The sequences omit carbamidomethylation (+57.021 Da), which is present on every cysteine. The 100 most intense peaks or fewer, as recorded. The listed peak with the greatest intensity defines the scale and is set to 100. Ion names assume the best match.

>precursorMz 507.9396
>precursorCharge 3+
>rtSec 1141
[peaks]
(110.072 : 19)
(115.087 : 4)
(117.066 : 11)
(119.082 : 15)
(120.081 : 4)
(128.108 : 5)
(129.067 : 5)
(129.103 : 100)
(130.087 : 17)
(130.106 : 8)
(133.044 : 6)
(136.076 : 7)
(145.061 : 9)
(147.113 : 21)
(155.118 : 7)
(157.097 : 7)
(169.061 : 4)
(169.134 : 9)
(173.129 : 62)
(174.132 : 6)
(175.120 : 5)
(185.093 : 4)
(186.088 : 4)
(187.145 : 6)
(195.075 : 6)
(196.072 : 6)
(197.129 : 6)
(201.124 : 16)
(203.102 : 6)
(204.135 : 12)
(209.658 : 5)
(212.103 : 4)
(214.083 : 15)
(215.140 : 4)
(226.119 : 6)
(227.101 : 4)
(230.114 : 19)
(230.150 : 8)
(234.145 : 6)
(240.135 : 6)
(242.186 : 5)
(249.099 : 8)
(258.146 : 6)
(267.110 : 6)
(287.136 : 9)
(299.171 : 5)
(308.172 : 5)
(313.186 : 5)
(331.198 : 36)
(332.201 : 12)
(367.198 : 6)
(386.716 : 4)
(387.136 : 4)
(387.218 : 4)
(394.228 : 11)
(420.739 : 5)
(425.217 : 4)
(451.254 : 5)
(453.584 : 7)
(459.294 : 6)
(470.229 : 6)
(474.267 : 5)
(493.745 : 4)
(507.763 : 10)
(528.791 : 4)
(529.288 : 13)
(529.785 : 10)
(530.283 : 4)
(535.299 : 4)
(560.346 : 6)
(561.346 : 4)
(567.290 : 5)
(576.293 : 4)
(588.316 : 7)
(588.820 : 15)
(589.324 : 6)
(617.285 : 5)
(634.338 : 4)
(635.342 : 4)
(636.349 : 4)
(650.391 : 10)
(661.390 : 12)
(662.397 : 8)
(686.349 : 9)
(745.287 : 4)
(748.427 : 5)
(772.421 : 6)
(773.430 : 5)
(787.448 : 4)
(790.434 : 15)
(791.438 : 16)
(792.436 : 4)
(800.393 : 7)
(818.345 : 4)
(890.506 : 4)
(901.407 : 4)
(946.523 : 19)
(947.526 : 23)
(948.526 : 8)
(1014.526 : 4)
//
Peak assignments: 129.103 = y1-H2O, 173.129 = a2, 147.113 = y1, 110.072 = imm H, 130.087 = y1-NH3, 201.124 = b2, 204.135 = y2, 686.349 = y6, 130.106 = y1-H2O 13C, 800.393 = y7, 174.132 = a2 13C, 308.172 = internal AVH, 567.290 = y10-H2O 2+, 576.293 = y10 2+, 1014.526 = y9
Proposed peptide: TVAVHTLNPQQEGK - 90%
Modifications: none
Theoretical neutral mass: 1520.7947 Da
Mass error: +1.5 ppm
Explained intensity: 32%
Backbone bonds with an ion: 7 of 13
Cleavage: one end was not made by the enzyme

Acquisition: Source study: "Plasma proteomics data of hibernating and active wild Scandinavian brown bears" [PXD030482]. The sample was sourced from Ursus arctos arctos. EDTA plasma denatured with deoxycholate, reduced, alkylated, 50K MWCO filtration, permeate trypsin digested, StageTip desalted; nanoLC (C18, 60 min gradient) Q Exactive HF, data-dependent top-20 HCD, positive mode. Sample conditions: material: blood plasma (EDTA); extract: 50K MWCO filter permeate. Digest: trypsin. The fragmentation method was HCD, and the measurements were made on Q Exactive HF.